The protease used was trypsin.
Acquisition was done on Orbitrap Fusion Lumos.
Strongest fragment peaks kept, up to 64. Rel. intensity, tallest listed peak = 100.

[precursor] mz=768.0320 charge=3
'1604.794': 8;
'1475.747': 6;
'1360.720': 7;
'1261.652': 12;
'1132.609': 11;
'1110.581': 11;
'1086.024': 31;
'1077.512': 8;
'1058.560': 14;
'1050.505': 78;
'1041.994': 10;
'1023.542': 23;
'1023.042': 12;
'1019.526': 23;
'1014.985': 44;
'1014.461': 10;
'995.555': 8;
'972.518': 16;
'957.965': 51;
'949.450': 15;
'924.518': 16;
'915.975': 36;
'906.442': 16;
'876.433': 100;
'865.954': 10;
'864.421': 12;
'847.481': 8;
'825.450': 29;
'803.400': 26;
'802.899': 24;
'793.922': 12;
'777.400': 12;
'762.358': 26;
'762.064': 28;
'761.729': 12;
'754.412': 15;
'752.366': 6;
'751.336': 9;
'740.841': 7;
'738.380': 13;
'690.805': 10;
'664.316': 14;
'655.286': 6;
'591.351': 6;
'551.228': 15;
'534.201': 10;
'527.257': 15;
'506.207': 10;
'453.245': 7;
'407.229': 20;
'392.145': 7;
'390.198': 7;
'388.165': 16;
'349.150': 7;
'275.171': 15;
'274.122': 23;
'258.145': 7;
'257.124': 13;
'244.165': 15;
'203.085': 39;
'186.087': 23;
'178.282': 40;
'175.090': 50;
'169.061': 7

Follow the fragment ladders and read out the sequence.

With m/z 768.0320 and charge 3+, the precursor has a neutral mass of 2301.074 Da.

y fragments, read from the C-terminus, starting with one water and one proton (19.018):
y2 275.171: +256.153 = a gap, perhaps K + Q
y3 390.198: +115.027 = D
y4 527.257: +137.059 = H
y5 664.316: +137.059 = H
y6 777.400: +113.084 = L/I
y7 906.442: +129.042 = E
y8 1019.526: +113.084 = L/I
y9 1132.609: +113.083 = L/I
y10 1261.652: +129.043 = E
y11 1360.720: +99.068 = V
y12 1475.747: +115.027 = D
y13 1604.794: +129.047 = E
Remainder from the last y ion to MH+: 697.29 = a gap that this step does not resolve

The b series is read from the N-terminus and starts from a proton (1.007):
b2 203.085: +202.078 = a gap, perhaps A + M, or C + V, or D + S, or T + T
b3 274.122: +71.037 = A
b4 388.165: +114.043 = N
b5 551.228: +163.063 = Y

Between the cleavages of b 551.228 and y 1604.794, by the precursor mass: 147.07 = F

These singly charged ions give only part of the sequence: (202.078 Da)ANYFEDVELLELHHD(256.153 Da). Mass does not tell L from I, so L stands for either.

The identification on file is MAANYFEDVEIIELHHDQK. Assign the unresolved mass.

MA accounts for the 202.078 gap (calc. 202.078).
QK accounts for the 256.153 gap (calc. 256.154).
Total: 2301.074 Da calculated, 2301.074 Da from the precursor.

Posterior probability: 99%
Interpreted peaks:
m/z 175.090: a2
m/z 186.087: int. AN
m/z 203.085: b2
m/z 257.124: int. AAN
m/z 258.145: y2-NH3
m/z 274.122: b3
m/z 275.171: y2
m/z 349.150: int. ANY
m/z 388.165: b4
m/z 390.198: y3
m/z 392.145: int. FED
m/z 527.257: y4
m/z 534.201: b5-NH3
m/z 551.228: b5
m/z 664.316: y5
m/z 738.380: y12^2+
m/z 762.358: parent-NH3^3+
m/z 777.400: y6
m/z 802.899: y13^2+
m/z 803.400: y13^2+ iso1
m/z 876.433: y14^2+
m/z 906.442: y7
m/z 949.450: y15-NH3^2+
m/z 957.965: y15^2+
m/z 1014.461: b17^2+
m/z 1014.985: y16^2+
m/z 1019.526: y8
m/z 1041.994: y17-NH3^2+
m/z 1050.505: y17^2+
m/z 1077.512: y18-NH3^2+
m/z 1086.024: y18^2+
m/z 1132.609: y9
m/z 1261.652: y10
m/z 1360.720: y11
m/z 1475.747: y12
m/z 1604.794: y13
Probably co-isolated: EQHNLEISDQDAVAYALYPK (3+), giving y2 244.165, y3 407.229, y5 591.351, b6 751.336, y6 754.412, y7 825.450, b7 864.421, y8 924.518, y9 995.555, y10 1110.581